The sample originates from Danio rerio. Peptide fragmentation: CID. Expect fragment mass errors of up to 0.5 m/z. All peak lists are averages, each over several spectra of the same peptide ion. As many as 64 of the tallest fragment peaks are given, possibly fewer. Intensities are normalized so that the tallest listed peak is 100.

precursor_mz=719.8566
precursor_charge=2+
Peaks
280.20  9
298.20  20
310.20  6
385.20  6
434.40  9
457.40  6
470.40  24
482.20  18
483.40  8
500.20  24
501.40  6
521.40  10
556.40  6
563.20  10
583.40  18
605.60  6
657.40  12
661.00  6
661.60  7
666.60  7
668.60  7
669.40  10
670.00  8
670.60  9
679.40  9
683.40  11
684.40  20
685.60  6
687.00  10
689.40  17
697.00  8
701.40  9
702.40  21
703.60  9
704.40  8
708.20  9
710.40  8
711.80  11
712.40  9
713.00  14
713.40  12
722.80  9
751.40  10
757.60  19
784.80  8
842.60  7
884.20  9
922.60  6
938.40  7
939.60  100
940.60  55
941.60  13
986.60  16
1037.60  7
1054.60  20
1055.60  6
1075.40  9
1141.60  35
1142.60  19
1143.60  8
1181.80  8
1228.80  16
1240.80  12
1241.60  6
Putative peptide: TPVSDPSSFSSLSK
Est. probability: 0.99
Next best: none
Monoisotopic mass: 1437.6987 Da | Backbone bonds with an ion: 10 of 13 | Stretches of unproven order: S11-K14
Assigned peaks: 939.60 is y9; 940.60 is y9 isotope; 1141.60 is y11; 500.20 is b5; 470.40 is y9++; 298.20 is b3; 1054.60 is y10; 684.40 is b7; 1142.60 is y11 isotope; 1240.80 is y12; 669.40 is y13++; 521.40 is y5; 280.20 is b3-H2O; 434.40 is y4; 842.60 is y8; 668.60 is y6; 1037.60 is y10-NH3; 685.60 is b7 isotope; 501.40 is b5 isotope; 1055.60 is y10 isotope; 922.60 is y9-NH3; 385.20 is b4